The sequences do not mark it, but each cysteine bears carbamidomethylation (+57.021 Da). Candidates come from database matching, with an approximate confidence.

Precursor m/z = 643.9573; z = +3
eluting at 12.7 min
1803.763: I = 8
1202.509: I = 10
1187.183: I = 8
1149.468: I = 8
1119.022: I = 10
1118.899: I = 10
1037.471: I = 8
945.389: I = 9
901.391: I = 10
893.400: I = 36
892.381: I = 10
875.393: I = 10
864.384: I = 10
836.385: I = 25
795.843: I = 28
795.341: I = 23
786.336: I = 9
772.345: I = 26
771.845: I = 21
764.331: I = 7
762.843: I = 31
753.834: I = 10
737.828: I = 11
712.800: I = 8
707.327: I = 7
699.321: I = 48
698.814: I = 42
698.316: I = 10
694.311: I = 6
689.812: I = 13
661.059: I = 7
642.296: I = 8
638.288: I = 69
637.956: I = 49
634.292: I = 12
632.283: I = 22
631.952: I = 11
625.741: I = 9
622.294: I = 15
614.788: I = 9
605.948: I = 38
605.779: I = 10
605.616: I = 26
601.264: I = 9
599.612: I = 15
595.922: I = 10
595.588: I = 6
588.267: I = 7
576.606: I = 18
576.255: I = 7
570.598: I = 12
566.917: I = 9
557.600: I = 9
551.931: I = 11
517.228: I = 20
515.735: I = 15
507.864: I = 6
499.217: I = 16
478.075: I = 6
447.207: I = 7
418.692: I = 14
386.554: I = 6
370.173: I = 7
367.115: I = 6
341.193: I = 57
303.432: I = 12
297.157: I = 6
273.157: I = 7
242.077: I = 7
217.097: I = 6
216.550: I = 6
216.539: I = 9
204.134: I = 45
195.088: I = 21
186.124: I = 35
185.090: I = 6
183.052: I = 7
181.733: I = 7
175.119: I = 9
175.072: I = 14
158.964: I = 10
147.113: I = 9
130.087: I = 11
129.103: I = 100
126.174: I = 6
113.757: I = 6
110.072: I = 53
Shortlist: {"DSGKEQGPTHGHGWDHGK": "99%"}
Mods: none
Theoretical neutral mass: 1928.8514 Da
Precursor mass error: -0.7 ppm
Share of listed intensity explained: 72%
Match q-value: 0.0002
Measured neutral mass: 1928.850 Da
Explained peaks:
y1-H2O	129.103
parent-NH3³⁺	638.288
y3	341.193
immonium H	110.072
parent-H2O³⁺	637.956
y6	699.321
y2	204.134
y13-NH3²⁺	698.814
y17³⁺ isotope	605.948
y8	893.400
y2-H2O	186.124
y14-H2O²⁺	762.843
b15²⁺ isotope	795.843
y14²⁺ isotope	772.345
y17³⁺	605.616
y7	836.385
b15²⁺	795.341
y14²⁺	771.845
int. HG	195.088
b5	517.228
y16³⁺	576.606
b5-H2O	499.217
y9²⁺	515.735
y7²⁺	418.692
a2	175.072
y12-H2O²⁺	634.292
b14²⁺	737.828
y1-NH3	130.087
y13-H2O²⁺	698.316
b17²⁺	892.381
y8-H2O	875.393
y11-H2O²⁺	605.779
y1	147.113
y15³⁺	557.600
b15-H2O²⁺	786.336
y11²⁺	614.788
b10	1037.471
y5	642.296
int. SGK	273.157
y8²⁺	447.207
b3-H2O	242.077
b4-H2O	370.173
y13²⁺	707.327

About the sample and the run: Enzymatic digestion was performed using trypsin. Instrument used: Q Exactive HF-X.